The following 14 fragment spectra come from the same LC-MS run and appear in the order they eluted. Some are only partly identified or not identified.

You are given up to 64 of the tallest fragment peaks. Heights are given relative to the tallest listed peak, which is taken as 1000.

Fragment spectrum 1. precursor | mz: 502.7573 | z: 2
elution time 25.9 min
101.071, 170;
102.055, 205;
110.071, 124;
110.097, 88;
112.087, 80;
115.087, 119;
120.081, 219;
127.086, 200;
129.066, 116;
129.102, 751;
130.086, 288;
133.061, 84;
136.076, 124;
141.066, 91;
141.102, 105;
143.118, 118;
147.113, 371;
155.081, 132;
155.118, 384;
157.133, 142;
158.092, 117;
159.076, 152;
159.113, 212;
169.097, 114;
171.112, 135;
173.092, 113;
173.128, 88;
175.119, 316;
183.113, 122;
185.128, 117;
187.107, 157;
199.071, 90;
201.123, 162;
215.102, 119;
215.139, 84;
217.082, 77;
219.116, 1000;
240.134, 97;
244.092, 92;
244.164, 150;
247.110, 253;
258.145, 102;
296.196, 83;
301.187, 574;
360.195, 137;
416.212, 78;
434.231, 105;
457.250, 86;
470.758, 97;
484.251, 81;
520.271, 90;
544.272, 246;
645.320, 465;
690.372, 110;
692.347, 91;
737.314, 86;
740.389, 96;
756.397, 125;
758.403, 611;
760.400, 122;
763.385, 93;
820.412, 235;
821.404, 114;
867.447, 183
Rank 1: M[Oxidation]VLTGADGPK
Certainty: 0.99
Mods: oxidation on M1; Bond coverage: 7 of 9; Protein's organism: Chlorella vulgaris; Measured neutral mass: 1003.500 Da
Identified fragments: [(129.102, "y1-H2O"), (130.086, "y1-NH3"), (147.113, "y1"), (183.113, "b2-CH4SO"), (219.116, "a2"), (244.092, "GAD internal"), (244.164, "y2"), (247.110, "b2"), (296.196, "b3-CH4SO"), (301.187, "y3"), (360.195, "b3"), (416.212, "y4"), (470.758, "parent-CH4SO^2"), (544.272, "y6"), (645.320, "y7"), (740.389, "y8-H2O"), (758.403, "y8")]

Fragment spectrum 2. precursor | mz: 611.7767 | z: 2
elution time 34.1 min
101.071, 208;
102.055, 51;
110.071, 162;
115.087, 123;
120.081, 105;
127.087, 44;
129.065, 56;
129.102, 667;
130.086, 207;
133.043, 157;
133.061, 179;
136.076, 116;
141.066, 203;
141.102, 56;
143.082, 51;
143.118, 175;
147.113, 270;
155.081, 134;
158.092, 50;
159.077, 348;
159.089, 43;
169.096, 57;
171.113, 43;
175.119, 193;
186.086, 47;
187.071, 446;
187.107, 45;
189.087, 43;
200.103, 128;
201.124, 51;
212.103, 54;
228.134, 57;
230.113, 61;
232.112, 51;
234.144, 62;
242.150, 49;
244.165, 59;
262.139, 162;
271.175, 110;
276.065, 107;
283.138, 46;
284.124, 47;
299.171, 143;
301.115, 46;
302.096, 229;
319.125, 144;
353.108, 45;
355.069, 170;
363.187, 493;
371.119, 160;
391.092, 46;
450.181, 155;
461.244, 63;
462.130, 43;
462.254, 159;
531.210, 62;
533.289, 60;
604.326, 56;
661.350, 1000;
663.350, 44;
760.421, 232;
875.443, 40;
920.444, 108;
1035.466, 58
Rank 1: ADDC[Carbamidomethyl]VGAAVTDK with an M+1 precursor
Certainty: 0.99
Mods: carbamidomethylation on C4; Bond coverage: 10 of 11; Protein's organism: Chlorella vulgaris; Measured neutral mass: 1221.539 Da (M+1 peak)
Identified fragments: [(101.071, "GA-CO internal"), (115.087, "AA-CO internal"), (129.065, "GA internal"), (129.102, "y1-H2O"), (130.086, "y1-NH3"), (133.043, "imm. C(cam)"), (143.082, "AA internal"), (143.118, "AV-CO internal"), (147.113, "y1"), (159.077, "a2"), (171.113, "AV internal"), (187.071, "b2"), (200.103, "GAA internal"), (201.124, "VT internal"), (228.134, "VGA internal"), (242.150, "AAV internal"), (262.139, "y2"), (276.065, "DC[Carbamidomethyl] internal"), (299.171, "VGAA internal"), (302.096, "b3"), (363.187, "y3"), (391.092, "DDC[Carbamidomethyl] internal"), (462.130, "b4"), (462.254, "y4"), (533.289, "y5"), (604.326, "y6"), (661.350, "y7"), (760.421, "y8"), (920.444, "y9"), (1035.466, "y10")]

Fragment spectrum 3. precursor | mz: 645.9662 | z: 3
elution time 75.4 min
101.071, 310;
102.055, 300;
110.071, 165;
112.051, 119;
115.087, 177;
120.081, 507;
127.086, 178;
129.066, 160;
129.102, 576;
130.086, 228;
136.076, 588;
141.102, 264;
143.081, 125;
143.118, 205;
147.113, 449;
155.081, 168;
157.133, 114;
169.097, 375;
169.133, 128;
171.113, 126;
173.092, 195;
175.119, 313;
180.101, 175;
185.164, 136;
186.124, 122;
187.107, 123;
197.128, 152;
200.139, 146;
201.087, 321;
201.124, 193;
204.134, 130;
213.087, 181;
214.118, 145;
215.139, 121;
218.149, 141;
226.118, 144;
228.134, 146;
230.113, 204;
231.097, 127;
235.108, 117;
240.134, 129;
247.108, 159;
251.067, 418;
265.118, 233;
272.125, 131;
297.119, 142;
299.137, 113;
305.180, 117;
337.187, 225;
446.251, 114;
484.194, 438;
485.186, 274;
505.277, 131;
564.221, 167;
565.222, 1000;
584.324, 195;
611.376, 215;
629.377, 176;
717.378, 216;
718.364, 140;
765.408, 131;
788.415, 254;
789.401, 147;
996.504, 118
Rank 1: AEADAEASSSDIAAAEAEVK with an M+1 precursor
Certainty: 0.80
Measured neutral mass: 1934.877 Da (M+1 peak)
Identified fragments: [(102.055, "imm. E"), (129.102, "y1-H2O"), (130.086, "y1-NH3"), (147.113, "y1"), (173.092, "a2"), (201.087, "b2"), (272.125, "b3"), (717.378, "y7"), (788.415, "y8")]

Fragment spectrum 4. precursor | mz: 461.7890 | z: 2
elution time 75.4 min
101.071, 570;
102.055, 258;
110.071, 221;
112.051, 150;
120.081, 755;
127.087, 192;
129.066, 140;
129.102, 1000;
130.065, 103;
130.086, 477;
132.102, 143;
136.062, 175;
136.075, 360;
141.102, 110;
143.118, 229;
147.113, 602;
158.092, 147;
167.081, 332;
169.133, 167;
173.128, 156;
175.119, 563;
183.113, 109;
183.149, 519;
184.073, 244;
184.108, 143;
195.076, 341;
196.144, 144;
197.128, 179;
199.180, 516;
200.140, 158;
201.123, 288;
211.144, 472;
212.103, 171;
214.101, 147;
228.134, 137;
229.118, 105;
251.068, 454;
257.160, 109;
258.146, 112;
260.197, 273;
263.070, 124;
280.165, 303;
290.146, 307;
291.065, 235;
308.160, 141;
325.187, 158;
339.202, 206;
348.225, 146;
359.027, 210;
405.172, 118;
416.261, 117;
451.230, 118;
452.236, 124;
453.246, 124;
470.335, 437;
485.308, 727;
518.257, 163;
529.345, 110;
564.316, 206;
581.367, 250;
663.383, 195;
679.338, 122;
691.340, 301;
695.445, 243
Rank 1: [Delta:H(2)C(2)]-QGLQPLLK
Certainty: 0.80
Measured neutral mass: 921.563 Da
Identified fragments: [(101.071, "imm. Q"), (127.087, "a1"), (129.102, "y1-H2O"), (130.086, "y1-NH3"), (147.113, "y1"), (184.108, "a2"), (195.076, "b2-NH3"), (212.103, "b2"), (260.197, "y2"), (308.160, "b3-NH3"), (325.187, "b3"), (339.202, "LQP internal"), (453.246, "b4"), (470.335, "y4"), (581.367, "y5-NH3"), (663.383, "b6")]

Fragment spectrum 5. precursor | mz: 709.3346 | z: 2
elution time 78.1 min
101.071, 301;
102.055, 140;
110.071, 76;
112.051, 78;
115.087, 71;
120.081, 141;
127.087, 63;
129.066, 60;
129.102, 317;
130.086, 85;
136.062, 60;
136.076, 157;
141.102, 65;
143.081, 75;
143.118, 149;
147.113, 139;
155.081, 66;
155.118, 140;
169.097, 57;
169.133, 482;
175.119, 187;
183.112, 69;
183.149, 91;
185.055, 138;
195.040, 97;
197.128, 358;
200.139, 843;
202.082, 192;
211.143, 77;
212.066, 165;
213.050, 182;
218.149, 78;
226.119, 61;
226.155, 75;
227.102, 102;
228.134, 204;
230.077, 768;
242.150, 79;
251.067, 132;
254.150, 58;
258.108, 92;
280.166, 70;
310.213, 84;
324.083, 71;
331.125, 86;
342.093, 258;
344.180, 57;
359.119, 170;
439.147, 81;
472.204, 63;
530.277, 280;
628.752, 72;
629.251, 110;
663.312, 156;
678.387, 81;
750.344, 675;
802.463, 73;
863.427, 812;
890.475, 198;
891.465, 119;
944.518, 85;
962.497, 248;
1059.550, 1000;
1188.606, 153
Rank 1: DNEPVLSM[Dioxidation]RPLD
Certainty: 0.85
Mods: dioxidation on M8; Bond coverage: 7 of 11; Measured neutral mass: 1416.655 Da
Identified fragments: [(102.055, "imm. E"), (169.133, "PV-CO internal"), (183.149, "PL-CO internal"), (197.128, "PV internal"), (202.082, "a2"), (211.143, "PL internal"), (212.066, "b2-H2O"), (213.050, "b2-NH3"), (227.102, "EP internal"), (230.077, "b2"), (251.067, "SM[Dioxidation] internal"), (310.213, "PVL internal"), (331.125, "a3"), (342.093, "b3-NH3"), (344.180, "y3"), (359.119, "b3"), (439.147, "b4-NH3"), (530.277, "y9^2"), (663.312, "y5"), (750.344, "y6"), (863.427, "y7"), (962.497, "y8"), (1059.550, "y9")]

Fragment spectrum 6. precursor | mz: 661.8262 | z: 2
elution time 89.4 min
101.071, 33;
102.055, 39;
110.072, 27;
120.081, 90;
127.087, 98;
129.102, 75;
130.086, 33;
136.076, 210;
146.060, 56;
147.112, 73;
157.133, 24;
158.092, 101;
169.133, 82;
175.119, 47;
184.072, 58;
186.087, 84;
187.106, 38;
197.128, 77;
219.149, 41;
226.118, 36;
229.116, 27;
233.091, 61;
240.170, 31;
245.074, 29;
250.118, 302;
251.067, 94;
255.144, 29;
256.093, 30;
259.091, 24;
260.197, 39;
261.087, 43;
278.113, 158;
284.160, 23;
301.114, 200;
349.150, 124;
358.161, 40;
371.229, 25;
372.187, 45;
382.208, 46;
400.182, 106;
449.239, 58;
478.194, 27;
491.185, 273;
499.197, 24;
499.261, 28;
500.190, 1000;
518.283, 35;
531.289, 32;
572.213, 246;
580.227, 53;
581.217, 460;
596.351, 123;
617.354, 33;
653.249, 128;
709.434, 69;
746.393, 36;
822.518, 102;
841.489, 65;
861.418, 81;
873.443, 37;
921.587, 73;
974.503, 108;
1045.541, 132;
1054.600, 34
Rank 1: NYALDEVEELK
Certainty: 0.99
Mods: none; Bond coverage: 8 of 10; Protein's organism: Chlorella vulgaris; Measured neutral mass: 1321.638 Da
Identified fragments: [(102.055, "imm. E"), (129.102, "y1-H2O"), (130.086, "y1-NH3"), (136.076, "imm. Y"), (147.112, "y1"), (250.118, "a2"), (260.197, "y2"), (261.087, "b2-NH3"), (278.113, "b2"), (349.150, "b3"), (358.161, "LDE internal"), (371.229, "y3-H2O"), (518.283, "y4"), (617.354, "y5"), (746.393, "y6"), (861.418, "y7"), (974.503, "y8"), (1045.541, "y9")]

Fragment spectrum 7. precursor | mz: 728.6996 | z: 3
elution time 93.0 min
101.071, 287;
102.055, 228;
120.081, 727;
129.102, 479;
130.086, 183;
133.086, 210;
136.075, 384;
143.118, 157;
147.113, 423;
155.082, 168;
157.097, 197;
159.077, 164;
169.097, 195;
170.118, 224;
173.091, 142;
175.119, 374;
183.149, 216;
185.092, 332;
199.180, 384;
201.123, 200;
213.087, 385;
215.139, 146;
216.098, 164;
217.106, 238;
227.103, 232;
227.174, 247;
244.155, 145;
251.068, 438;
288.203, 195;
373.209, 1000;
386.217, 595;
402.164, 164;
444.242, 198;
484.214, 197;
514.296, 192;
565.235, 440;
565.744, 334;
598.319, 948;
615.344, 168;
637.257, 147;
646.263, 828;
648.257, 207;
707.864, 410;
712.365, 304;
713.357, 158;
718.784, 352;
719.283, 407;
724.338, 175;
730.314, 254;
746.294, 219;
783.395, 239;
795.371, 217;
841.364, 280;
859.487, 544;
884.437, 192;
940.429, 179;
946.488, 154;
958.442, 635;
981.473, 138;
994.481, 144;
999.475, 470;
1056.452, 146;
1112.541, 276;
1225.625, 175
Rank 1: ETGDQSQLVIIDTANPGAPEK with an M+1 precursor
Certainty: 0.99
Mods: none; Bond coverage: 11 of 20; Protein's organism: Chlorella vulgaris; Measured neutral mass: 2183.077 Da (M+1 peak)
Identified fragments: [(101.071, "imm. Q"), (102.055, "a1"), (129.102, "y1-H2O"), (130.086, "y1-NH3"), (147.113, "y1"), (213.087, "b2-H2O"), (373.209, "y3"), (444.242, "y4"), (598.319, "y6"), (712.365, "y7"), (746.294, "b7"), (783.395, "y8"), (841.364, "b8-H2O"), (884.437, "y9"), (940.429, "b9-H2O"), (958.442, "b9"), (981.473, "y10-H2O"), (999.475, "y10"), (1112.541, "y11"), (1225.625, "y12")]

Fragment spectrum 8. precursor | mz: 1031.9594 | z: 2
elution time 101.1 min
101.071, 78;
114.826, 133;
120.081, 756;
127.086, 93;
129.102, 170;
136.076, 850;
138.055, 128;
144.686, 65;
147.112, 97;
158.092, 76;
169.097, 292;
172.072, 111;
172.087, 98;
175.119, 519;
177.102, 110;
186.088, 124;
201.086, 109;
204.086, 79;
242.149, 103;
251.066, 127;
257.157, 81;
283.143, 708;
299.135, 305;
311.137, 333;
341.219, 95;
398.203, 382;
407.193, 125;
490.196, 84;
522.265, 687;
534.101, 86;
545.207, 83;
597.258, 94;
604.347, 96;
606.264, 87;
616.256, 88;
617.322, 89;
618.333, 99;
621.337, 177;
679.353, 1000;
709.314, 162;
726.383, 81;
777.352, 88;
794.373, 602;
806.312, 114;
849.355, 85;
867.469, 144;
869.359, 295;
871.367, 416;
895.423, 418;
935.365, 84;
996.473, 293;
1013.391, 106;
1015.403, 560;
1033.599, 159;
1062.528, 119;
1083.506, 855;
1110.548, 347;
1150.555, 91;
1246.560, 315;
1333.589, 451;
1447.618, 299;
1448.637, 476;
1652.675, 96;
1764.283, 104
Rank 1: YFTGFNSYSTTN[Deamidated]GNSFVR
Certainty: 0.98
Mods: deamidation on N12; Bond coverage: 10 of 17; Protein's organism: Chlorella vulgaris; Measured neutral mass: 2061.904 Da
Identified fragments: [(120.081, "imm. F"), (136.076, "imm. Y"), (158.092, "y1-NH3"), (172.072, "GN internal"), (175.119, "y1"), (257.157, "y2-NH3"), (283.143, "a2"), (311.137, "b2"), (679.353, "y6"), (777.352, "y7-NH3"), (794.373, "y7"), (895.423, "y8"), (996.473, "y9"), (1083.506, "y10"), (1246.560, "y11"), (1333.589, "y12"), (1447.618, "y13")]

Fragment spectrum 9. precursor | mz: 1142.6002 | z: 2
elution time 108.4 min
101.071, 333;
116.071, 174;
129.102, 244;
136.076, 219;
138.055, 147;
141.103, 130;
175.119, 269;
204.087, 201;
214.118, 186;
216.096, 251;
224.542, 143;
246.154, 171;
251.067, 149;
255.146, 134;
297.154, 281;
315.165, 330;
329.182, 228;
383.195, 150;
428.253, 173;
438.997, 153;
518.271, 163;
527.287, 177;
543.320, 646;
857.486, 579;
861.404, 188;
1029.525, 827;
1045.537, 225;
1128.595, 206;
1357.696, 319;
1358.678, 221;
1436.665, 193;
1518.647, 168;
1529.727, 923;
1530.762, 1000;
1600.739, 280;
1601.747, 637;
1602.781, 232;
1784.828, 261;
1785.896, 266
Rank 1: VSQIAALAGDTQVGDGGSLPSLAR with an M+1 precursor
Certainty: 0.85
Mods: none; Bond coverage: 10 of 23; Protein's organism: Chlorella vulgaris; Measured neutral mass: 2283.186 Da (M+1 peak)
Identified fragments: [(101.071, "imm. Q"), (175.119, "y1"), (216.096, "SQ internal"), (246.154, "y2"), (297.154, "b3-H2O"), (315.165, "b3"), (329.182, "SQI internal"), (428.253, "b4"), (543.320, "y5"), (857.486, "y9"), (1029.525, "y11"), (1128.595, "y12"), (1357.696, "y14"), (1529.727, "y16")]

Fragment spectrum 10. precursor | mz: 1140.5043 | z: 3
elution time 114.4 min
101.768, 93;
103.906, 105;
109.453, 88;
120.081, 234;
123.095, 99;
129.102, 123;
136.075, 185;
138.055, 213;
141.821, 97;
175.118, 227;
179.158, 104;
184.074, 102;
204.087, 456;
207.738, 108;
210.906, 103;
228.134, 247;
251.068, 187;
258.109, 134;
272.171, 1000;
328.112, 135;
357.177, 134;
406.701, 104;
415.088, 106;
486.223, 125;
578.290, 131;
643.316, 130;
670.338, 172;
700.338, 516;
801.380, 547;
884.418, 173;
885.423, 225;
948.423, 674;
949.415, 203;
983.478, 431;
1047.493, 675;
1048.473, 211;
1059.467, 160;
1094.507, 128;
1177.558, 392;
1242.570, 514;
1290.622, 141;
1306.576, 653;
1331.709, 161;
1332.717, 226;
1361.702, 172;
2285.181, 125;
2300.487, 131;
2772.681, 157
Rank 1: VQEELANTEFEGFSSDETVC[Carbamidomethyl]VVM[Oxidation]TGNQEPR with an M+1 precursor
Certainty: 0.85
Mods: carbamidomethylation on C20 and oxidation on M23; Bond coverage: 13 of 29; Protein's organism: Chlorella vulgaris; Measured neutral mass: 3418.491 Da (M+1 peak)
Identified fragments: [(120.081, "imm. F"), (175.118, "y1"), (228.134, "b2"), (258.109, "QE internal"), (272.171, "y2"), (357.177, "b3"), (486.223, "b4"), (643.316, "y5"), (670.338, "b6"), (700.338, "y6"), (801.380, "y7"), (884.418, "y8-CH4SO"), (885.423, "b8"), (948.423, "y8"), (1047.493, "y9"), (1306.576, "y11")]

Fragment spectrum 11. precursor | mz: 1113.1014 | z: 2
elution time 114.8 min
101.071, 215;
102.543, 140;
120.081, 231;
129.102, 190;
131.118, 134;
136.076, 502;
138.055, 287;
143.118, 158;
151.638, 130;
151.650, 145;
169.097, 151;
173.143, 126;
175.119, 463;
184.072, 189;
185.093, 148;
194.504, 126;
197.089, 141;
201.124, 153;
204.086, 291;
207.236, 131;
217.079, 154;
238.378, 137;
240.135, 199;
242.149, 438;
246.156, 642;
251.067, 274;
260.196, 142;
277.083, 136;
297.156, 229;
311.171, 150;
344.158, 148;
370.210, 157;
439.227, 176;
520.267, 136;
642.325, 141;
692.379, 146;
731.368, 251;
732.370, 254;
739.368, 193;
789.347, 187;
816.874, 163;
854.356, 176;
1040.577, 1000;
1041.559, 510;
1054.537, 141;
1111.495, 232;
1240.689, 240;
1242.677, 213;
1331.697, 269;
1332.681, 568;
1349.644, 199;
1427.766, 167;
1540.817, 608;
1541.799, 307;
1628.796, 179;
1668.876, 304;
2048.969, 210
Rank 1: LQQSVGAGGSVSLPLVQLEDAR with an M+1 precursor
Certainty: 0.90
Mods: none; Bond coverage: 9 of 21; Protein's organism: Chlorella vulgaris; Measured neutral mass: 2224.188 Da (M+1 peak)
Identified fragments: [(101.071, "imm. Q"), (175.119, "y1"), (242.149, "b2"), (246.156, "y2"), (344.158, "y3-NH3"), (370.210, "b3"), (439.227, "b4-H2O"), (731.368, "y6"), (732.370, "y6 M+1"), (1040.577, "y9"), (1240.689, "y11"), (1540.817, "y15"), (1668.876, "y17")]

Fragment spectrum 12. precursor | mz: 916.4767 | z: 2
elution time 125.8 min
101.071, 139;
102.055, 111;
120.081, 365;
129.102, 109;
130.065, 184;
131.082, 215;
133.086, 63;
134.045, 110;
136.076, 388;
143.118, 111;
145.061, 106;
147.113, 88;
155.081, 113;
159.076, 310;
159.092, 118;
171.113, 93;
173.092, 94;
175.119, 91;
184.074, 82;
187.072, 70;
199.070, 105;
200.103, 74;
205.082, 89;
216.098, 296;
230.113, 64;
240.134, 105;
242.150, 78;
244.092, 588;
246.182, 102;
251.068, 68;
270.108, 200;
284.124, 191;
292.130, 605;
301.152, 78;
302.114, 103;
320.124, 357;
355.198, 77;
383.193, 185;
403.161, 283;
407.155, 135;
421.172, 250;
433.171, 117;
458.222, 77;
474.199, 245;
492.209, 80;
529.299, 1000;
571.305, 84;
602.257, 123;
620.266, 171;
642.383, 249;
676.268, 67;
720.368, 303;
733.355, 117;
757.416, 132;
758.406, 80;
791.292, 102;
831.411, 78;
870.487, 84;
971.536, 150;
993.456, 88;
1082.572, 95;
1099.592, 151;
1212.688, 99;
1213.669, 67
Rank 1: [Carbamidomethyl]-DFTAQIQTLDIPGEVK
Certainty: 0.65
Not ruled out: D[Carbamidomethyl]FTAQIQTLDIPGEVK - 0.10
Measured neutral mass: 1830.939 Da
Identified fragments for the leading candidate: [(101.071, "imm. Q"), (102.055, "imm. E"), (120.081, "imm. F"), (129.102, "y1-H2O"), (145.061, "a1"), (147.113, "y1"), (155.081, "PG internal"), (159.076, "GE-CO internal"), (173.092, "TA internal"), (187.072, "GE internal"), (200.103, "AQ internal"), (230.113, "QT internal"), (242.150, "QI internal"), (246.182, "y2"), (284.124, "PGE internal"), (292.130, "a2"), (301.152, "TAQ internal"), (302.114, "b2-H2O"), (320.124, "b2"), (383.193, "DIPG internal"), (403.161, "b3-H2O"), (421.172, "b3"), (458.222, "QTLD internal"), (474.199, "b4-H2O"), (492.209, "b4"), (529.299, "y5"), (602.257, "b5-H2O"), (620.266, "b5"), (642.383, "y6"), (733.355, "b6"), (757.416, "y7"), (870.487, "y8"), (971.536, "y9"), (1082.572, "y10-NH3"), (1099.592, "y10"), (1212.688, "y11")]

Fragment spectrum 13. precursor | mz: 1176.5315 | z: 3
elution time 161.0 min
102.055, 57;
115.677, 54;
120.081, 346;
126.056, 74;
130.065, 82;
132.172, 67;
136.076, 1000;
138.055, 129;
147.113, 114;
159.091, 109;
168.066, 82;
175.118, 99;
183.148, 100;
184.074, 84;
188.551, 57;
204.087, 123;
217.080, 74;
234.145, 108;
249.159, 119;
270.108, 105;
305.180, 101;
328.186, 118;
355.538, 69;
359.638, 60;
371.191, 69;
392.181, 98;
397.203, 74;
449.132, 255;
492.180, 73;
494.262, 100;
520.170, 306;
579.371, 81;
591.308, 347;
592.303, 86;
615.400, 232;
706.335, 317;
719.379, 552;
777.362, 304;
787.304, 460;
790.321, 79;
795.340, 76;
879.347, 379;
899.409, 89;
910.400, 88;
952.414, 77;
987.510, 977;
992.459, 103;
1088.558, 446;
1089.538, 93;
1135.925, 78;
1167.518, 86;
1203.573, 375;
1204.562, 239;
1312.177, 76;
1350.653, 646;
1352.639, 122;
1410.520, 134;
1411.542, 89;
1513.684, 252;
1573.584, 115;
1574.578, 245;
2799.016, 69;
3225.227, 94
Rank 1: M[Oxidation]EGDAPYVTDNSNYIVDLYFDTPIADSQAASK with an M+1 precursor
Certainty: 0.70
Not ruled out: M[Oxidation]EGDAPYVTDNSN[Deamidated]YIVDLYFDTPIADSQAASK - 0.10; M[Oxidation]EGDAPYVTDN[Deamidated]SNYIVDLYFDTPIADSQAASK - 0.10
Protein's organism: Chlorella vulgaris; Measured neutral mass: 3526.573 Da (M+1 peak)
Identified fragments for the leading candidate: [(102.055, "imm. E"), (120.081, "imm. F"), (136.076, "imm. Y"), (147.113, "y1"), (217.080, "TD internal"), (234.145, "y2"), (270.108, "b3-CH4SO"), (305.180, "y3"), (328.186, "IVD internal"), (392.181, "DLY internal"), (449.132, "b4"), (494.262, "y10^2"), (520.170, "b5"), (591.308, "y6"), (706.335, "y7"), (777.362, "y8"), (879.347, "b8"), (987.510, "y10"), (1088.558, "y11"), (1203.573, "y12"), (1350.653, "y13"), (1410.520, "b13"), (1573.584, "b14"), (1574.578, "b14 M+1")]

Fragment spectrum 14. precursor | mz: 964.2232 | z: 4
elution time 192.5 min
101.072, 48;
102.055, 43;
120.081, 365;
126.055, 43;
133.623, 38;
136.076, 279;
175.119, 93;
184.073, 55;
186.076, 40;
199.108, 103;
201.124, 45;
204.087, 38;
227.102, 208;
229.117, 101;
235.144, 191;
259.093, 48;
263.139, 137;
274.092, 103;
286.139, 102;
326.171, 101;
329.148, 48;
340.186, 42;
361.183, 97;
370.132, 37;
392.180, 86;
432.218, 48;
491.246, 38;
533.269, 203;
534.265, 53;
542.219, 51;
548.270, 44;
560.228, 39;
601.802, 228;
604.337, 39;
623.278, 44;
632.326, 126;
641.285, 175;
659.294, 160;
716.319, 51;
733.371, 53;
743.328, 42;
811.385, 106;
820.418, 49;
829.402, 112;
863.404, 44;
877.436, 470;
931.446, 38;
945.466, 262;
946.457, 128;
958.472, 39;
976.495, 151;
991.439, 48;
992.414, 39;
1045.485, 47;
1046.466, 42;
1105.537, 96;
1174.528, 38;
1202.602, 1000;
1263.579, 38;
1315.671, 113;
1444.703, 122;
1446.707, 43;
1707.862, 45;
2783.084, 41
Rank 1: ADGGSATVGITDFAQEELGDLVYVELPEVGSTVTAGER with an M+1 precursor
Certainty: 0.98
Mods: none; Bond coverage: 19 of 37; Protein's organism: Chlorella vulgaris; Measured neutral mass: 3852.864 Da (M+1 peak)
Identified fragments: [(101.072, "imm. Q"), (102.055, "imm. E"), (120.081, "imm. F"), (136.076, "imm. Y"), (175.119, "y1"), (199.108, "PE-CO internal"), (201.124, "TV internal"), (227.102, "PE internal"), (229.117, "DL internal"), (235.144, "VY-CO internal"), (259.093, "EE internal"), (263.139, "VY internal"), (286.139, "LGD internal"), (326.171, "PEV internal"), (340.186, "ELP internal"), (361.183, "y3"), (370.132, "b5-H2O"), (392.180, "YVE internal"), (432.218, "y4"), (491.246, "DLVY internal"), (533.269, "y5"), (542.219, "b7-H2O"), (560.228, "b7"), (601.802, "y12^2"), (632.326, "y6"), (641.285, "b8-H2O"), (659.294, "b8"), (716.319, "b9"), (733.371, "y7"), (811.385, "b10-H2O"), (820.418, "y8"), (829.402, "b10"), (877.436, "y9"), (976.495, "y10"), (1045.485, "b12"), (1105.537, "y11"), (1174.528, "b13-H2O"), (1202.602, "y12"), (1263.579, "b14"), (1315.671, "y13"), (1444.703, "y14")]

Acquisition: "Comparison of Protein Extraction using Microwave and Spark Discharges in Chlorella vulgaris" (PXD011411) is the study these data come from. Sample from Chlorella vulgaris. Pellets bead-homogenised in TRIS/NaCl/TCEP buffer with CHAPS rinse; acetone precipitation, TCEP reduction, iodoacetamide alkylation, trypsin digestion, C18 stage-tip desalting; nano-LC reversed-phase C18 245 min gradient on Q Exactive, DDA Top10 HCD, label-free. Sample conditions: material: whole cells; treatment: spark discharge; extract: pellet; time: directly processed. The digesting enzyme was trypsin. The mass spectrometer used was Q Exactive, with HCD as the fragmentation method.